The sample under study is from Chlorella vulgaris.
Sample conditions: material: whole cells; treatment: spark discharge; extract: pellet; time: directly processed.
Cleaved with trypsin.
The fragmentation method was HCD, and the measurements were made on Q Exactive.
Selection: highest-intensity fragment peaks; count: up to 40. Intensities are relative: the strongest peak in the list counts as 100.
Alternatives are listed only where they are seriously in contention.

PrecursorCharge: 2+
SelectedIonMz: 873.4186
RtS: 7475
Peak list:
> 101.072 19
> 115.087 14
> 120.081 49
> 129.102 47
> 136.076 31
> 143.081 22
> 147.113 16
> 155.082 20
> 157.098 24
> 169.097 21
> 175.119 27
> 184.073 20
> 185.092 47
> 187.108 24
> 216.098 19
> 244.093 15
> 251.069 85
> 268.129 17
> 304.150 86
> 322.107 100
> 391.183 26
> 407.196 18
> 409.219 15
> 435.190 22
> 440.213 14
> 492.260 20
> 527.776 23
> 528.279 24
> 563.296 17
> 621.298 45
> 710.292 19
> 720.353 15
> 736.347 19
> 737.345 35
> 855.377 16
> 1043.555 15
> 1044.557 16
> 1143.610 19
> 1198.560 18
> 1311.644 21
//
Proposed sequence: SM[+31.9898]AILNSFIADQFEK 40%
Ion assignments:
mz,ion
322.107,b3
251.069,b2
120.081,immonium F
129.102,y1-18
737.345,y6
435.190,b4
1311.644,y11
101.072,immonium Q
407.196,a4
1198.560,y10
147.113,y1